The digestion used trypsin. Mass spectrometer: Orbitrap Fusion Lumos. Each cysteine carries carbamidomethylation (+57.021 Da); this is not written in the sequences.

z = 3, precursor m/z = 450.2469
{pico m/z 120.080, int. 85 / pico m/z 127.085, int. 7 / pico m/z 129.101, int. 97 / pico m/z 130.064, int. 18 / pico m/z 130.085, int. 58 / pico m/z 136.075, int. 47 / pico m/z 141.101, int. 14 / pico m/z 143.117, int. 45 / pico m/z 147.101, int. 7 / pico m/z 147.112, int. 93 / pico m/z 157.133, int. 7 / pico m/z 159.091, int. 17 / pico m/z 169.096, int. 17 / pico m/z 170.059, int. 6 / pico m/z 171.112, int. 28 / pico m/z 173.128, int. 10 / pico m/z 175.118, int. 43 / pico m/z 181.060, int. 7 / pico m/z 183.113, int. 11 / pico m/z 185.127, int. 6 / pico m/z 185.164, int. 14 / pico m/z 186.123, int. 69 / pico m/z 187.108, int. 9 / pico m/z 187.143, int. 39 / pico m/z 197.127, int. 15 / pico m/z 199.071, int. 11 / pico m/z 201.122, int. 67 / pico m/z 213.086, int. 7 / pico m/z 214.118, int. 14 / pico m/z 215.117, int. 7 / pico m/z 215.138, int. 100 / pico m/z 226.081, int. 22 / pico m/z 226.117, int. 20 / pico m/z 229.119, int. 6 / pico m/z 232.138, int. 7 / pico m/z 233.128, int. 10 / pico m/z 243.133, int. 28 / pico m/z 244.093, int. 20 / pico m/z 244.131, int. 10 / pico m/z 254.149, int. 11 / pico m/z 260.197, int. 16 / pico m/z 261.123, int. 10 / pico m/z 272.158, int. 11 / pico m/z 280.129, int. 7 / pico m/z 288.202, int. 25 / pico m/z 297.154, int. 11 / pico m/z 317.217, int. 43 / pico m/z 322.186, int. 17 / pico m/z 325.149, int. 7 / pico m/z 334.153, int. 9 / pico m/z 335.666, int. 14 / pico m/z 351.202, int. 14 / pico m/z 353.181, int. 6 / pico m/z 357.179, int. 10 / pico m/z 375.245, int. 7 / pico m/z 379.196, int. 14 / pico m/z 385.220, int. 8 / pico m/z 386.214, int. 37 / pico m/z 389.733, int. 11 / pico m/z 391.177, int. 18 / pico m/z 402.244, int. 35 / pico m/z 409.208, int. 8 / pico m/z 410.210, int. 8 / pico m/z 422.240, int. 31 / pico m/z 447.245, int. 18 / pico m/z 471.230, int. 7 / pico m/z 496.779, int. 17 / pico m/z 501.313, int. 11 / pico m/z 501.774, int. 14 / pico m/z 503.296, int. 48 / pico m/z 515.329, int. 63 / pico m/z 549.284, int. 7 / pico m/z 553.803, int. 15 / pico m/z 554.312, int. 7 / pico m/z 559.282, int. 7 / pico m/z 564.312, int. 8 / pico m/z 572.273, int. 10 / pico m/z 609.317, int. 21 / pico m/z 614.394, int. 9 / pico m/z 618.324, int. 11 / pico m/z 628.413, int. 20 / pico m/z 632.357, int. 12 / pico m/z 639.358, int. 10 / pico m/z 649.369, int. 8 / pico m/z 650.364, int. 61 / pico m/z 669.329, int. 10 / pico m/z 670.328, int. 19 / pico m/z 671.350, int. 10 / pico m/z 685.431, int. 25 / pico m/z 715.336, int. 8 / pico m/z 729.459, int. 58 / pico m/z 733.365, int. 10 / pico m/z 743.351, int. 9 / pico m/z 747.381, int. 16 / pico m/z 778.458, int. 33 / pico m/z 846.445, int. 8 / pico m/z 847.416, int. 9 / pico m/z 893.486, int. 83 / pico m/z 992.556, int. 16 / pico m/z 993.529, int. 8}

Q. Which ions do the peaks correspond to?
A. 120.080 is immonium F, 129.101 is y1-H2O, 130.085 is y1-NH3, 147.112 is y1, 159.091 is immonium W, 215.138 is a2, 243.133 is b2, 260.197 is y2, 317.217 is y3, 357.179 is b3, 389.733 is y6^2, 391.177 is int FWG, 447.245 is y7^2, 496.779 is y8^2, 503.296 is y4, 553.803 is y9^2, 609.317 is y10-H2O^2, 618.324 is y10^2, 650.364 is y5, 778.458 is y6, 893.486 is y7, 992.556 is y8

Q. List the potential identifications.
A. LENVDKFWGIK [near certain]

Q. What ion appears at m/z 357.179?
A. The peak at m/z 357.179 belongs to b3, i.e. the first 3 residues (LEN), charge 1+.